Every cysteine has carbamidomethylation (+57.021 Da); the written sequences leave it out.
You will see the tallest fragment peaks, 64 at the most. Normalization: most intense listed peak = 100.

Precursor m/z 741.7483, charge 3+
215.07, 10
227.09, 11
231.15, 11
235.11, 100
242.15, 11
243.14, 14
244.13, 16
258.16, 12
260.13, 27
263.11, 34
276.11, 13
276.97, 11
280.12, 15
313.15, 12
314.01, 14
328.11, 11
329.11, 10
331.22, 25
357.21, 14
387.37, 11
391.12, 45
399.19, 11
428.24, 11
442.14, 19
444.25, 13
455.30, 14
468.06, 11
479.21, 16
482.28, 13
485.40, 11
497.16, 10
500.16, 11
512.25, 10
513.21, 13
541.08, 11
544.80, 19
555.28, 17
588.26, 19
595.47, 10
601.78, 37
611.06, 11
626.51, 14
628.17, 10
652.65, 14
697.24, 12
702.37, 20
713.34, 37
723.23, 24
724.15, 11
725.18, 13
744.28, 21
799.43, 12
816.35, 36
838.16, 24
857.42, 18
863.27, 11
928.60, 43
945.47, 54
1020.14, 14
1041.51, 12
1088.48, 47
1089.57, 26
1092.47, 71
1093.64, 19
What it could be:
#1 ALGGEIIGK(+70.04)LLPQSEEEITR (fairly high, 85%)
Elemental formula: C98H167N25O33; Calculated mass: 2222.2158 Da; Error: +3.3 ppm; Intensity explained: 17%; Bond coverage: 8 of 19; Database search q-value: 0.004; Order not shown by the fragments: A1-L2, G4-E5, I6-K9, P12-Q13, S14-I18, T19-R20
Fragment assignments:
m/z 1088.48: y9
m/z 601.78: y10²⁺
m/z 1089.57: y9 iso1
m/z 544.80: y9²⁺
m/z 455.30: b9²⁺
m/z 1020.14: y18²⁺
m/z 276.11: y2
m/z 258.16: y2-H2O
m/z 863.27: y7
m/z 242.15: b3
m/z 428.24: b5

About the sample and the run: The sample is from Bacillus subtilis subsp. subtilis NCIB 3610 = ATCC 6051 = DSM 10. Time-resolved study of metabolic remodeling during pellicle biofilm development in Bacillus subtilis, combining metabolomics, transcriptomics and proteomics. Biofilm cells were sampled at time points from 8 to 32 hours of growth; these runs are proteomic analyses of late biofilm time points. Experimental condition: strain: NCIB 3610; material: pellicle biofilm cells; time: 28 h. Peptides were produced with trypsin as the protease. Method used for fragmentation: HCD. Low-resolution MS/MS; allow 0.5 m/z on fragment masses.